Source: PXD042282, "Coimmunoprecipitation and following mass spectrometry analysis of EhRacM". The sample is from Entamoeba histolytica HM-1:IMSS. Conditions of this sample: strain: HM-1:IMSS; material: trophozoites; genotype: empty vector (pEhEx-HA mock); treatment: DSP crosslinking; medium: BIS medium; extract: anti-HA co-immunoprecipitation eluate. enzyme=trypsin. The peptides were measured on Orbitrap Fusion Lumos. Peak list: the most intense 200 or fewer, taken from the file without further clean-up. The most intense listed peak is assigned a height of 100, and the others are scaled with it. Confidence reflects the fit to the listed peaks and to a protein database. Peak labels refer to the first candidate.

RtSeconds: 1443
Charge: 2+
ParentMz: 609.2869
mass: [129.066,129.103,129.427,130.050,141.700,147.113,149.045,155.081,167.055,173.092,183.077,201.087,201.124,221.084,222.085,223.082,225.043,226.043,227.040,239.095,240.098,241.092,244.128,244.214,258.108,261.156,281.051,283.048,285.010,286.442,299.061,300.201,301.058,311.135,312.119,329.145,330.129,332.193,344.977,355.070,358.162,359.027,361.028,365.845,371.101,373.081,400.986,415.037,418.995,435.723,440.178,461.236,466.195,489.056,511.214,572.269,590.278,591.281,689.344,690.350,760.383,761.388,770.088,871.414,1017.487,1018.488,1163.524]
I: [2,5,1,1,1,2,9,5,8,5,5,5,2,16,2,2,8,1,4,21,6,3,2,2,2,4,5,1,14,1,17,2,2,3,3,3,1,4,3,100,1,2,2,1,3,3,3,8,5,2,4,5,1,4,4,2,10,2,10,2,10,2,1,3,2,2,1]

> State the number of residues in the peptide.
11 amino acid residues.

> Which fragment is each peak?
| m/z | ion |
|---|---|
| 147.113 | y1 +K |
| 261.156 | y2 +N |
| 332.193 | y3 +A |
| 461.236 | y4 +E |
| 590.278 | y5 +E |
| 689.344 | y6 +V |
| 760.383 | y7 +A |
| 1017.487 | y9 +EQ |
| 201.087 | b2 +EA |
| 330.129 | b3 +E |
| 129.103 | y1-18 |
| 244.128 | y2-17 |
| 572.269 | y5-18 |
| 871.414 | y8-17 |
| 435.723 | y8-18^2 |
| 183.077 | b2-18 |
| 312.119 | b3-18 |
| 440.178 | b4-18 |
| 511.214 | b5-18 |
| 173.092 | a2 |
| 311.135 | int. AEQ-18 |
| 329.145 | int. AEQ |
| 358.162 | int. VEE |
| 591.281 | y5 13C |
| 690.350 | y6 13C |
| 761.388 | y7 13C |
| 1018.488 | y9 13C |

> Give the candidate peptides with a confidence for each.
EAEQAVEEANK
How sure: confident

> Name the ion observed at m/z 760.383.
Assignment for m/z 760.383: y7, i.e. the last 7 residues (AVEEANK), charge 1+.

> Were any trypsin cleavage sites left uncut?
No.

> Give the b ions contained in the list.
b2 and b3.